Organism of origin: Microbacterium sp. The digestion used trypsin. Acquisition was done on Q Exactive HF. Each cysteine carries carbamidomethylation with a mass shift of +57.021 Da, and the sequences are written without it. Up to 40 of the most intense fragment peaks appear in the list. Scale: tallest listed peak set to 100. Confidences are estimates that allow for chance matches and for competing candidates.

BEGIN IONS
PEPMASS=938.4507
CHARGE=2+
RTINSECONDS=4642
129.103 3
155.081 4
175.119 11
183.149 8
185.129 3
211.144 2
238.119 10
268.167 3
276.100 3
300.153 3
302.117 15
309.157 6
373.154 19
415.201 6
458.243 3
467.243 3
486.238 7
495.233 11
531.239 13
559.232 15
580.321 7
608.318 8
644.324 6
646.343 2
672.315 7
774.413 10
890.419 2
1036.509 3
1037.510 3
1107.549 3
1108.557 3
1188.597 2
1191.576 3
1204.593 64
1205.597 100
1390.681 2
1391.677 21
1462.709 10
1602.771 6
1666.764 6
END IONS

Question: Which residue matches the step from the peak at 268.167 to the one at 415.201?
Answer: For a gap of 147.034, the match is methionine (M) with oxidation, with residue mass 147.035.

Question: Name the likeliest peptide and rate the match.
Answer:
#1 IPGM[Oxidation]AWPAFDQTQLER	good, 90%

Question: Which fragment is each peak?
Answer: 175.119 is y1; 183.149 is a2; 211.144 is b2; 268.167 is b3; 276.100 is int GM[Oxidation]A; 302.117 is int PGM[Oxidation]; 373.154 is int PGM[Oxidation]A; 415.201 is b4; 458.243 is a5; 486.238 is b5; 559.232 is int PGM[Oxidation]AW; 608.318 is b6-CH4SO; 644.324 is a6; 646.343 is y5; 672.315 is b6; 774.413 is y6; 1036.509 is y8; 1037.510 is y8 isotope; 1107.549 is y9; 1108.557 is y9 isotope; 1204.593 is y10; 1390.681 is y11

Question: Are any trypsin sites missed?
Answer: There are none.